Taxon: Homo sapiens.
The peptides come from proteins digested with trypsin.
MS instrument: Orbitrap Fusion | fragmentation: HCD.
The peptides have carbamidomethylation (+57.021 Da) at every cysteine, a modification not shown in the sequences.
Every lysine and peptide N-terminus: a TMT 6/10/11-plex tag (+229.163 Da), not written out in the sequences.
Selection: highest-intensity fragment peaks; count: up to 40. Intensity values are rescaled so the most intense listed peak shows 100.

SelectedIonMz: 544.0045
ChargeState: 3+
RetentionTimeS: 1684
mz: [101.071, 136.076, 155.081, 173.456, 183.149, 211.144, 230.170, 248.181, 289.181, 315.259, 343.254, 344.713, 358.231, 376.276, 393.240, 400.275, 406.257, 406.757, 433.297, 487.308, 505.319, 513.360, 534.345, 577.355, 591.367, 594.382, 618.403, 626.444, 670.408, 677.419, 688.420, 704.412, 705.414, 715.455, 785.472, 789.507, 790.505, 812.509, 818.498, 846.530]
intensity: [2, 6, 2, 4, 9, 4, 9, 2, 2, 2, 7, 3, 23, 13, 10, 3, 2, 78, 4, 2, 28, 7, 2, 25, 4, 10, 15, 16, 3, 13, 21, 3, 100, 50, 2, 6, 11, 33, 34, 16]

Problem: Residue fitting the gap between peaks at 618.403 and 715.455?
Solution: The step is 97.052; proline (P) has residue mass 97.053 and matches it.

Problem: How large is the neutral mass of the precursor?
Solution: 1628.992 Da, found by subtracting 1.00728 from the m/z and multiplying the difference by 3.

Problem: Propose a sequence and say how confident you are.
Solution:
- LYAQIPPIEK: 99%

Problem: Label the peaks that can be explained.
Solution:
* 376.276 = y1
* 505.319 = y2
* 618.403 = y3
* 715.455 = y4
* 358.231 = y4++
* 812.509 = y5
* 406.757 = y5++
* 343.254 = b1
* 577.355 = b3
* 705.414 = b4
* 818.498 = b5
* 487.308 = y2-H2O
* 315.259 = a1
* 677.419 = a4
* 790.505 = a5
* 183.149 = int IP-CO
* 211.144 = int IP
* 101.071 = Imm-Q
* 136.076 = Imm-Y
* 230.170 = intact tag